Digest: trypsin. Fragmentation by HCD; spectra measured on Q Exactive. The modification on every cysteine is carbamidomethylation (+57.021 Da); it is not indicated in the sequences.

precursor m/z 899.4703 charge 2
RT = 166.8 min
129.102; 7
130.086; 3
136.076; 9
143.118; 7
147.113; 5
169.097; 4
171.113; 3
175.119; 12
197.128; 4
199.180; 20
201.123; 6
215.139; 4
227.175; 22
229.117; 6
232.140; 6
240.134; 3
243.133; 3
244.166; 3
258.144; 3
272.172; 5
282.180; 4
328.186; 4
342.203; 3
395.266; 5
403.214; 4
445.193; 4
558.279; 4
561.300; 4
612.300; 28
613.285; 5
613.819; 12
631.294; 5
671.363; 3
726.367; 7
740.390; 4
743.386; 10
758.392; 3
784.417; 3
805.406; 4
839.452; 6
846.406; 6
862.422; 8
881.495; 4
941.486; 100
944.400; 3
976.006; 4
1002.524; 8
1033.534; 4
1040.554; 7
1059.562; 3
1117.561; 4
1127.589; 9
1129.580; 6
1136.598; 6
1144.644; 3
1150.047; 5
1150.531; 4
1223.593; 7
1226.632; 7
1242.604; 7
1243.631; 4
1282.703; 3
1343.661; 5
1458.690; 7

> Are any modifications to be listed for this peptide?
The answer is no.

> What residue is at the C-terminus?
R = arginine.

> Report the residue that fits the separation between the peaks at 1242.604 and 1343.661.
The two peaks differ by 101.057; this matches threonine (T), residue mass 101.048.

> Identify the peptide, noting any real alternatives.
LLLDTDSVPTPSGVMPR
ID confidence: 0.99
Close rivals: none

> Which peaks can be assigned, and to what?
y1: 175.119
int VP: 197.128
a2: 199.180
int LD-CO: 201.123
b2: 227.175
int LD: 229.117
y2: 272.172
int LLD: 342.203
y3: 403.214
int LDTD: 445.193
b6: 671.363
y7-NH3: 726.367
y7: 743.386
b7: 758.392
b8-H2O: 839.452
y9: 941.486
y10: 1040.554
y11: 1127.589
y12: 1242.604
y13: 1343.661
y14: 1458.690